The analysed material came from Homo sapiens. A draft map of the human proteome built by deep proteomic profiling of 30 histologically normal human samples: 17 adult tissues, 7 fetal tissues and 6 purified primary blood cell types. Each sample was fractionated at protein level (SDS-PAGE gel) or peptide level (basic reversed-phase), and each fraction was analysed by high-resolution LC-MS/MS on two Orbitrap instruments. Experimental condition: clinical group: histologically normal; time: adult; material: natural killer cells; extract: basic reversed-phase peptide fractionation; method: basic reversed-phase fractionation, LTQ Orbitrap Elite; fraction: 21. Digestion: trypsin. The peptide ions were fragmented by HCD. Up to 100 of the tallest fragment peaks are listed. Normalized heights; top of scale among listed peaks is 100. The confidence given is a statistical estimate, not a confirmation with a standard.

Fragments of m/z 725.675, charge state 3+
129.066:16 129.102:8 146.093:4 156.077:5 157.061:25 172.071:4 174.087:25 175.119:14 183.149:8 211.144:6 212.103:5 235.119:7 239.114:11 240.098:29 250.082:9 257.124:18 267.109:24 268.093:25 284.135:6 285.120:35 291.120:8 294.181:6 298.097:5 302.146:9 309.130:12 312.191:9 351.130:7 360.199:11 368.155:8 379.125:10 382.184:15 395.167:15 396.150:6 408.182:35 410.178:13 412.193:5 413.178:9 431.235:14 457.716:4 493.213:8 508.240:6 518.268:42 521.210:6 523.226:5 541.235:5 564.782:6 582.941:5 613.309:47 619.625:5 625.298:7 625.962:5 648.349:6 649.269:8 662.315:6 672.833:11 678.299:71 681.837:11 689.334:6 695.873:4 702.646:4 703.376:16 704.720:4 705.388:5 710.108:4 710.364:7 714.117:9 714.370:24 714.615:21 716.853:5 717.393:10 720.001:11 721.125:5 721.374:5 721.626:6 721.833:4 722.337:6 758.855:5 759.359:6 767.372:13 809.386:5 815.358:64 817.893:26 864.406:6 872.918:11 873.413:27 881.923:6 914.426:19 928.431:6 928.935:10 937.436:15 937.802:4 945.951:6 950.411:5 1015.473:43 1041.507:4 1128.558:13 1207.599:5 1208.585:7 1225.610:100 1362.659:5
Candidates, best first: {"[+42.0106]-QQQQSGNHPITVHC[+57.0215]SAGAGR": "secure"}
Modifications: acetylation on the N-terminus and carbamidomethylation on C14
Monoisotopic mass: 2174.0035 Da
Share of listed intensity explained: 50%
Bonds covered: 12 of 19
Source protein: Receptor-type tyrosine-protein phosphatase alpha (PTPRA, P18433)
Protein positions: 719-738
Measured neutral mass: 2174.003 Da
Order not shown by the fragments: Q1-S5, G6-N7, G17-G19
Interpreted peaks: 129.066 = int. AG, 172.071 = int. GN, 175.119 = y1, 183.149 = int. PI-CO, 211.144 = int. PI, 235.119 = int. HP, 257.124 = int. QQ, 294.181 = int. PIT-H2O, 298.097 = int. HC[+57.0215], 309.130 = int. GNH, 312.191 = int. PIT, 360.199 = y4, 408.182 = y8^2+, 431.235 = y5, 457.716 = y9^2+, 508.240 = y10^2+, 518.268 = y6, 564.782 = y11^2+, 613.309 = y12^2+, 672.833 = y13-H2O^2+, 678.299 = y7, 681.837 = y13^2+, 720.001 = parent-NH3^3+, 758.855 = y15-NH3^2+, 759.359 = y15-NH3^2+ M+1, 767.372 = y15^2+, 815.358 = y8, 914.426 = y9, 950.411 = b8, 1015.473 = y10, 1128.558 = y11, 1207.599 = y12-H2O, 1208.585 = y12-NH3, 1225.610 = y12, 1362.659 = y13